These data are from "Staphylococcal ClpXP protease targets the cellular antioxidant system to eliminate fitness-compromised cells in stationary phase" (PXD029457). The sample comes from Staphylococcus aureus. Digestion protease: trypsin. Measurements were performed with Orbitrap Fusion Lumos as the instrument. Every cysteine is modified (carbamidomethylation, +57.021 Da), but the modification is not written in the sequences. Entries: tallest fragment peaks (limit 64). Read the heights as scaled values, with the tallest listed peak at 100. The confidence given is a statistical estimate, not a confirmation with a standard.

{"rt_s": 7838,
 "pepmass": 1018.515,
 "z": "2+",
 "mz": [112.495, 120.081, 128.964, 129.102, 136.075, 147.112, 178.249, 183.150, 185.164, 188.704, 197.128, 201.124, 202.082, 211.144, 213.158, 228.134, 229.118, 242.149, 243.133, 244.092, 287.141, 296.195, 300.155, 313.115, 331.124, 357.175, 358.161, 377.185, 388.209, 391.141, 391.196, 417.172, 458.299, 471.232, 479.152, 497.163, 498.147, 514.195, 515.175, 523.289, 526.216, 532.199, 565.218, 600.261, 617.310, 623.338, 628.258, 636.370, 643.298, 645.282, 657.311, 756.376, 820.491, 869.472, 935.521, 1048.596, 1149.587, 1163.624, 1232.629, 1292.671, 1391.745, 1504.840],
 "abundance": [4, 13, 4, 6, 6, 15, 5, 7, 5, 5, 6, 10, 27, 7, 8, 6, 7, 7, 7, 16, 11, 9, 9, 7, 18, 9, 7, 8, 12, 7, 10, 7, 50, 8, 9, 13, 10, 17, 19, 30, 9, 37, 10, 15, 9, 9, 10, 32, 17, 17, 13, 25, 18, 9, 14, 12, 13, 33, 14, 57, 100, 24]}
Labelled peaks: y1 147.112 | y4 523.289 | y5 636.370 | y7 820.491 | y8 935.521 | y9 1048.596 | y10 1163.624 | y11 1292.671 | y12 1391.745 | y13 1504.840 | b2 202.082 | b5 532.199 | b6 645.282 | y1-H2O 129.102 | b5-H2O 514.195 | b5-NH3 515.175 | b6-NH3 628.258 | int. IV-CO 185.164 | int. VE-CO 201.124 | int. IV 213.158 | int. IN 228.134 | int. VE 229.118 | int. EI 243.133 | int. NE 244.092 | int. LDA 300.155 | int. SNE-H2O 313.115 | int. SNE 331.124 | int. NEI 357.175 | int. EDL 358.161 | int. INY 391.196 | Y immonium 136.075
Candidates: {"SNSNEIVEDLDAIINYVK": "99%"}
Elemental formula: C88H142N22O33
Theoretical neutral mass: 2035.0110 Da
Share of listed intensity explained: 63%
Backbone bonds with an ion: 11 of 17
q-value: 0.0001
Cleavage: one end was not made by the enzyme
Order not fixed by the main ion series: S1-N2, S3-E5, A12-I13, N15-V17